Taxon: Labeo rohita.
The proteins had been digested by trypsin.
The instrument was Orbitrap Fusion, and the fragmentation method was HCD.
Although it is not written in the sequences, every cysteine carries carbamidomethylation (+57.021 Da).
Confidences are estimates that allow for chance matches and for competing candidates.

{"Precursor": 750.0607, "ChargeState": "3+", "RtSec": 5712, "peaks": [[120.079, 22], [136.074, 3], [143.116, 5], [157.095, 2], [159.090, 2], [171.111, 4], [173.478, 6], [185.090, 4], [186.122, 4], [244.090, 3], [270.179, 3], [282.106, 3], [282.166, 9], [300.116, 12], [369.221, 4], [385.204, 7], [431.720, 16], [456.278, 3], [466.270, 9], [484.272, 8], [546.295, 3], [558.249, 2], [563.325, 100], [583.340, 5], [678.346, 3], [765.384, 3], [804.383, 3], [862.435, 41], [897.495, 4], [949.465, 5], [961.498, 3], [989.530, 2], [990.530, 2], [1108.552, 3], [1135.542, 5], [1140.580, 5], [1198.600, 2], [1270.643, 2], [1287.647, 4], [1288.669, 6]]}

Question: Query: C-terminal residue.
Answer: Arginine, i.e. R.

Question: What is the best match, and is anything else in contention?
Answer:
1) GLVDVVSNIDQFVPSDPPPPR	very strong

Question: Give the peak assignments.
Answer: 563.325 [y5]; 862.435 [y8]; 120.079 [immonium F]; 431.720 [y8^2]; 300.116 [internal PSD]; 466.270 [y4]; 282.166 [y5^2]; 484.272 [b5]; 385.204 [b4]; 1140.580 [b11]; 143.116 [a2]; 583.340 [b6]; 185.090 [internal PS]; 369.221 [y3]; 171.111 [b2]; 1287.647 [b12]; 897.495 [b9]; 282.106 [internal PSD-H2O]; 765.384 [y7]; 270.179 [b3]; 244.090 [internal DQ]; 546.295 [y5-NH3]; 678.346 [y6]; 961.498 [y9]; 456.278 [a5]; 157.095 [internal PS-CO]

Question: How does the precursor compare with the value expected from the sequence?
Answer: m/z calculated: 750.0585. Resulting error: +3.0 ppm.

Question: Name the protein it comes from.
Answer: Synaptosomal-associated protein (ROHU_011900, A0A498LHL4), residues 10 to 30.

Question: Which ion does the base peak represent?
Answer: The signal at m/z 563.325 is annotated y5: the last 5 residues (PPPPR), charge 1+.

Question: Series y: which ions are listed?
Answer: y3, y4, y5, y6, y7, y8 and y9.